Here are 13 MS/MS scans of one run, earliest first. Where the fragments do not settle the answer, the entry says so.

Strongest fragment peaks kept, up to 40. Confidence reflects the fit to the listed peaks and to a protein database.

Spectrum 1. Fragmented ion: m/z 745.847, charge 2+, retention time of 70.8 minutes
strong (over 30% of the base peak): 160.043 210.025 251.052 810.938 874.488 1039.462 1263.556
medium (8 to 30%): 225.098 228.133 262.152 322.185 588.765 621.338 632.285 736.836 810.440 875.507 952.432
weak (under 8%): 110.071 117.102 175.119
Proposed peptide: VQSHSSEDGIEFR - confident, 99%
Chemical formula: C62H95N19O24
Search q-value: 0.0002
Order not shown by the fragments: V1-Q2, S6-D8, G9-E11
Fragment annotation: 175.119 -> y1, 322.185 -> y2, 621.338 -> y5, 952.432 -> y8, 1039.462 -> y9, 588.765 -> y10++, 1263.556 -> y11, 632.285 -> y11++, 228.133 -> b2, 736.836 -> prec-H2O++, 110.071 -> imm H

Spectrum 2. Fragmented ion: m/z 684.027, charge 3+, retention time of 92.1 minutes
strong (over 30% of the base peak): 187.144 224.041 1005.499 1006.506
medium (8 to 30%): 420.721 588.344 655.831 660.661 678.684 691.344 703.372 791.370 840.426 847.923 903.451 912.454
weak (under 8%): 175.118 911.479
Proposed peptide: KVQAELAAAEQAHDGTALAR - fairly confident, 90%
Chemical formula: C86H144N28O30
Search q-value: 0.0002
Order not shown by the fragments: K1-Q3, A4-L6, A8-Q11, G15-A19
Fragment annotation: 175.118 -> y1, 588.344 -> y6, 703.372 -> y7, 840.426 -> y8, 420.721 -> y8++, 911.479 -> y9, 655.831 -> y13++, 691.344 -> y14++, 847.923 -> y17++, 903.451 -> y18-NH3++

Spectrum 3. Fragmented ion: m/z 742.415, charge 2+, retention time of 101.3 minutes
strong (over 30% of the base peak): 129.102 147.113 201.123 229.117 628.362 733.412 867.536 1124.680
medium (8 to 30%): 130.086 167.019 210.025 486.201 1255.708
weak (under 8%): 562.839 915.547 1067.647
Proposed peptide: EVMGSLPVRPATVK - fairly confident, 90%
Chemical formula: C65H114N18O19S
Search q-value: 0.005
Order not shown by the fragments: E1-V2, S5-L6, P7-V13
Fragment annotation: 147.113 -> y1, 867.536 -> y8, 1067.647 -> y10, 1124.680 -> y11, 562.839 -> y11++, 1255.708 -> y12, 628.362 -> y12++, 229.117 -> b2, 129.102 -> y1-H2O, 130.086 -> y1-NH3, 486.201 -> b5-H2O, 201.123 -> a2, 733.412 -> prec-H2O++

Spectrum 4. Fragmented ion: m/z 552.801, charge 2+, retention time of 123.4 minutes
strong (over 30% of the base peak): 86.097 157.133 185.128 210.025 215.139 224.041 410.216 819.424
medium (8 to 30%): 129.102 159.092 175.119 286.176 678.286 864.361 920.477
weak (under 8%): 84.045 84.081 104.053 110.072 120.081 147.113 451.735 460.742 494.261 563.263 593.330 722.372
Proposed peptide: ALTPEVFAEK - confident, 99%
Chemical formula: C51H81N11O16
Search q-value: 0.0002
Order not shown by the fragments: A1-L2, F7-E9
Fragment annotation: 147.113 -> y1, 494.261 -> y4, 593.330 -> y5, 722.372 -> y6, 819.424 -> y7, 410.216 -> y7++, 920.477 -> y8, 460.742 -> y8++, 185.128 -> b2, 286.176 -> b3, 129.102 -> y1-H2O, 451.735 -> y8-H2O++, 157.133 -> a2, 215.139 -> internal LT, 84.045 -> imm E-H2O, 84.081 -> imm K-NH3, 86.097 -> imm L/I, 120.081 -> imm F

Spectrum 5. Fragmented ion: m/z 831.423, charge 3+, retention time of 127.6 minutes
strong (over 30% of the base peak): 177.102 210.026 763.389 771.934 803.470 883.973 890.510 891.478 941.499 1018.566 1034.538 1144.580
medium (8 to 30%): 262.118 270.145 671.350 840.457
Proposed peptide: GFGYSVDSHGPVASLQSGGKLTATR - fairly confident, 90%
Chemical formula: C108H170N32O36
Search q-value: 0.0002
Order not shown by the fragments: G1-F2, S5-V6, G10-L15, G18-R25
Fragment annotation: 803.470 -> y8, 890.510 -> y9, 1018.566 -> y10, 771.934 -> y16++, 840.457 -> y17++, 883.973 -> y18++, 941.499 -> y19++, 1034.538 -> y21++, 1144.580 -> y23++, 763.389 -> y23+++, 262.118 -> b3, 177.102 -> a2

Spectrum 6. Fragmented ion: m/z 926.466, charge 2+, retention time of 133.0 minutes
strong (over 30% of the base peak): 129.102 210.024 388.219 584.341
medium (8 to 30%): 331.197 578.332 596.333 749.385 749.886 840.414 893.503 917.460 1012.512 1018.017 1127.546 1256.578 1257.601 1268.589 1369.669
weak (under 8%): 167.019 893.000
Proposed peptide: [Gln->pyro-Glu]-QGSVKLEDGGWQPVGPSK - fairly confident, 90%
Chemical formula: C82H126N22O27
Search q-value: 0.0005
Order not shown by the fragments: Q1-V4, G9-Q12, P13-V14, P16-K18
Fragment annotation: 331.197 -> y3, 388.219 -> y4, 584.341 -> y6, 1012.512 -> y10, 1127.546 -> y11, 1256.578 -> y12, 1369.669 -> y13, 749.385 -> y14++, 596.333 -> b6, 840.414 -> b8, 1268.589 -> b12, 129.102 -> y1-H2O, 578.332 -> b6-H2O, 917.460 -> prec-H2O++, 749.886 -> y14++ isotope

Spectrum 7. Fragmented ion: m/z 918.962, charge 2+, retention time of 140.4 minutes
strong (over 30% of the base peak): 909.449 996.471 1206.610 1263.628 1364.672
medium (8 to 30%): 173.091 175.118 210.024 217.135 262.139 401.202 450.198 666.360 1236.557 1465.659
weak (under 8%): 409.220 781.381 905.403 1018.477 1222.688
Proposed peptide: ATLDATGPLSQDGSLAYR selected as M+1 - fairly confident, 90%
Chemical formula: C78H126N22O29
Order not shown by the fragments: A1-T2, L3-D4, P8-L9, G13-L15, A16-Y17
Fragment annotation: 175.118 -> y1, 409.220 -> y3, 666.360 -> y6, 781.381 -> y7, 909.449 -> y8, 996.471 -> y9, 1206.610 -> y11, 1263.628 -> y12, 1364.672 -> y13, 173.091 -> b2, 401.202 -> b4

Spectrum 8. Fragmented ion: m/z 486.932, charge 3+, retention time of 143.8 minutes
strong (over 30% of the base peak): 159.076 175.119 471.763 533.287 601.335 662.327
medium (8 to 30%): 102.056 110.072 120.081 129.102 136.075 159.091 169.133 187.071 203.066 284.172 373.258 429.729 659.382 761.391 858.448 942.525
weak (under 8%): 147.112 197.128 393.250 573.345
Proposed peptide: KLDMIPVEC[Carbamidomethyl]VVR - confident, 99%
Chemical formula: C63H111N17O18S2
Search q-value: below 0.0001
Order not shown by the fragments: K1-I5
Fragment annotation: 175.119 -> y1, 373.258 -> y3, 533.287 -> y4, 662.327 -> y5, 761.391 -> y6, 858.448 -> y7, 429.729 -> y7++, 601.335 -> b5, 573.345 -> a5, 169.133 -> internal PV-CO, 197.128 -> internal PV, 102.056 -> imm E

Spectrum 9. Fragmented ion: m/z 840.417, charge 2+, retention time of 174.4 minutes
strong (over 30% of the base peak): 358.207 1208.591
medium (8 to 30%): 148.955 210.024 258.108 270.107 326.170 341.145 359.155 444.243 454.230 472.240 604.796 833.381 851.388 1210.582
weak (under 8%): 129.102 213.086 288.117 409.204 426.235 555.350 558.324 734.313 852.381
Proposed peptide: AGETLPGDSFFTVPGGK - fairly confident, 90%
Chemical formula: C76H114N18O25
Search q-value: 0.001
Order not shown by the fragments: A1-E3, P6-F11, T12-V13, P14-K17
Fragment annotation: 358.207 -> y4, 558.324 -> y6, 1208.591 -> y12, 604.796 -> y12++, 258.108 -> b3, 359.155 -> b4, 472.240 -> b5, 129.102 -> y1-H2O, 341.145 -> b4-H2O, 454.230 -> b5-H2O, 444.243 -> a5, 270.107 -> internal PGD, 288.117 -> internal GET

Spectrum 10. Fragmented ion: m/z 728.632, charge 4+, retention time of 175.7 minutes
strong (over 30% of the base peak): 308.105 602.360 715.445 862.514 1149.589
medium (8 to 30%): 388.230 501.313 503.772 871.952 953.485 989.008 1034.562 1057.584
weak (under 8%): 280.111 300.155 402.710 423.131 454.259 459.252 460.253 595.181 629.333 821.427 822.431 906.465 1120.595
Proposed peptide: AAGKHAQGTIAYTTSPVHTIEAFVNQAK - fairly confident, 90%
Chemical formula: C129H203N37O40
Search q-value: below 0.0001
Order not shown by the fragments: A1-T9, T14-V17, T19-I20, E21-V24, N25-K28
Fragment annotation: 460.253 -> y4, 906.465 -> y8, 1120.595 -> y10, 629.333 -> y11++, 821.427 -> y15++, 871.952 -> y16++, 953.485 -> y17++, 989.008 -> y18++, 822.431 -> b9, 503.772 -> b11++, 402.710 -> b9-H2O++, 459.252 -> b10-H2O++

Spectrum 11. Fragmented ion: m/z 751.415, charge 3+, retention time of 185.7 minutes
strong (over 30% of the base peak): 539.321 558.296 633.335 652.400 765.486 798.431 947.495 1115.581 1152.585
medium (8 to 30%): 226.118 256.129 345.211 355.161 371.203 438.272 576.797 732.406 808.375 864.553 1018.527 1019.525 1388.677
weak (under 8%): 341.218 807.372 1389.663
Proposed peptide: TPGLAVILVGTDPASQVYVSHK - confident, 99%
Chemical formula: C102H166N26O31
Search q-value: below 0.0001
Order not shown by the fragments: T1-G3, L4-V6, G10-D12, S15-Q16, Y18-V19, S20-K22
Fragment annotation: 371.203 -> y3, 633.335 -> y5, 732.406 -> y6, 947.495 -> y8, 1018.527 -> y9, 1115.581 -> y10, 558.296 -> y10++, 1388.677 -> y13, 256.129 -> b3, 539.321 -> b6, 652.400 -> b7, 765.486 -> b8, 864.553 -> b9, 341.218 -> internal GLAV, 438.272 -> internal PGLAV

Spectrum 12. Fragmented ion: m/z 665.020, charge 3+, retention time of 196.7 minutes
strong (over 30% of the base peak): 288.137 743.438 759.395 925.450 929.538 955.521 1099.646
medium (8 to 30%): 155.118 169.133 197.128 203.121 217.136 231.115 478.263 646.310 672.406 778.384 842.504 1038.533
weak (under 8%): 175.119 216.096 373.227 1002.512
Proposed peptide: GVGHGLEQFLPVIGEEGVR - tentative, 60%; else GVGHGLEQFLPVLGEEGVR - doubtful, 25%
These differ only by I and L, which have the same mass.
Fragment annotation, assuming the first: 175.119 -> y1, 646.310 -> y6, 759.395 -> y7, 955.521 -> y9, 478.263 -> y9++, 778.384 -> b8, 925.450 -> b9, 1038.533 -> b10, 169.133 -> internal PV-CO, 197.128 -> internal PV

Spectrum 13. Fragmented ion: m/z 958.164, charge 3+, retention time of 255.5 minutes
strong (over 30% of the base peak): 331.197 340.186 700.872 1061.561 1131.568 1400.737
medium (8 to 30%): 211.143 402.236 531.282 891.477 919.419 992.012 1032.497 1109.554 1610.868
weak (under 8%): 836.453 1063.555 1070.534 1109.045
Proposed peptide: NAFTQIDELVMPLPLEPQGYTIAPSK - fairly confident, 90%
Chemical formula: C131H206N30O40S
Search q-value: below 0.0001
Order not shown by the fragments: N1-E8, P12-L13, P14-E16, P17-Q18, G19-I22, P24-K26
Fragment annotation: 331.197 -> y3, 402.236 -> y4, 836.453 -> y8, 1061.561 -> y10, 531.282 -> y10++, 1400.737 -> y13, 700.872 -> y13++, 1610.868 -> y15, 919.419 -> b8, 1032.497 -> b9, 1131.568 -> b10, 211.143 -> internal PL, 340.186 -> internal PLE

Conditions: Sample from Pseudomonas putida KT2440. Recorded for this sample: strain: PaW85 (KT2440 isogenic); material: whole cells; genotype: truA deletion; medium: M9 glucose + casamino acids; time: mid-log phase. The digesting enzyme was trypsin. Measurements were performed with LTQ Orbitrap XL as the instrument.